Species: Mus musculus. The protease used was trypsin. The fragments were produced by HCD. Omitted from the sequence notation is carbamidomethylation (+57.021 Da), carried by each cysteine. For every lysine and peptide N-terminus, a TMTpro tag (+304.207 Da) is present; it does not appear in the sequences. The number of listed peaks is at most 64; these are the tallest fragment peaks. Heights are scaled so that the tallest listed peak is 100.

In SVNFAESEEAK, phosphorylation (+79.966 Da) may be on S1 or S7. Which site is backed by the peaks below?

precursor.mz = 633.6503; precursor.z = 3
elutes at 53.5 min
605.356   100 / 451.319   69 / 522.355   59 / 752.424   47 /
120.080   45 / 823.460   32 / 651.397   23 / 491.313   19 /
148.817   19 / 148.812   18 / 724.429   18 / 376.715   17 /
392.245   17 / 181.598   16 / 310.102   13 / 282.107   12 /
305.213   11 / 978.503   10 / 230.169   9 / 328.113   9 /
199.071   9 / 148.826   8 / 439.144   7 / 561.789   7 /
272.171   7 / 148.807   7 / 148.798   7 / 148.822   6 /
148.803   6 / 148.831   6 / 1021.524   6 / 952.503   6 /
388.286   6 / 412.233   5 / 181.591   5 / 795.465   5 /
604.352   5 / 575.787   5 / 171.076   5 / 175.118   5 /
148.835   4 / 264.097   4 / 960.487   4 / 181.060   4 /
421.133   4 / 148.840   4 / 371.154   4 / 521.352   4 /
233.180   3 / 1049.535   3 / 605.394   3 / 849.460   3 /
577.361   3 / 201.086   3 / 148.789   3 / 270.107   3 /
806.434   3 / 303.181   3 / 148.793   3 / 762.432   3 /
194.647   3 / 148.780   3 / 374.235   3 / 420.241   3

The site is S7, and the peptide is written SVNFAES[+79.9663]EEAK. The assignment to S7 agrees with b3 at 605.356, b4 at 752.424 and b5 at 823.460, while the assignment to S1 does not.

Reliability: 99%
Labelled peaks: imm F 120.080 | internal AE 201.086 | intact tag 305.213 | b1 392.245 | y1 451.319 | b2 491.313 | y2 522.355 | a3 577.361 | b3 605.356 | y3 651.397 | a4 724.429 | b4 752.424 | y4-H2O 762.432 | a5 795.465 | b5-NH3 806.434 | b5 823.460 | y5-H3PO4 849.460 | b6 952.503 | y6-H3PO4 978.503 | b7-H3PO4 1021.524 | y7-H3PO4 1049.535